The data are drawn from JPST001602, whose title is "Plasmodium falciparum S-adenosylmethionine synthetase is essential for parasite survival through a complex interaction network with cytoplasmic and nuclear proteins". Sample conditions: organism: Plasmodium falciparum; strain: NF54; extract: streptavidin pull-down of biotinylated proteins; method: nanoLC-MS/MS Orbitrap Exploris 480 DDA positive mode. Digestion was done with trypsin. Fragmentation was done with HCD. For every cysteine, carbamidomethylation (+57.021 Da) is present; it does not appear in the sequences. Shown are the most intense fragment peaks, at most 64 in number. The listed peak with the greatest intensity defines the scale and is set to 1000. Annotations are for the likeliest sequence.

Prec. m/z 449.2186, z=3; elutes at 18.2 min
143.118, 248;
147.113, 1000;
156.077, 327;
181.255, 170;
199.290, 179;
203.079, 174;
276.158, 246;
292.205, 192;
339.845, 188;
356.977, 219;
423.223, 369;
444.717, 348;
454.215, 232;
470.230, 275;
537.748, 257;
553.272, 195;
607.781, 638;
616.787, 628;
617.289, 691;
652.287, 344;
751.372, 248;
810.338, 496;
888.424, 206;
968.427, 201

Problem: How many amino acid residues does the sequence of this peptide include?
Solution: 12 residues.

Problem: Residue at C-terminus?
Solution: K (lysine).

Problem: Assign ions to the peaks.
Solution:
143.118 a2
147.113 y1
276.158 y2
423.223 y3
444.717 y7++
537.748 y9++
607.781 y11-H2O++
616.787 y11++
617.289 y11++ isotope
652.287 y5
751.372 y6
888.424 y7

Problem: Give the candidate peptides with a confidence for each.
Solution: IGTGEHVNDFEK - very strong

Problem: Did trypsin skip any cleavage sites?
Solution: The peptide contains none.

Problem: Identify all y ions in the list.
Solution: y1, y2, y3, y5, y6, y7, y9 and y11.

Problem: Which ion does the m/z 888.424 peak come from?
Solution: Peak at m/z 888.424, assigned y7: the last 7 residues (HVNDFEK), charge 1+.

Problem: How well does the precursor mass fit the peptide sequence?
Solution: m/z (calc) = 449.2176; error = +2.2 ppm.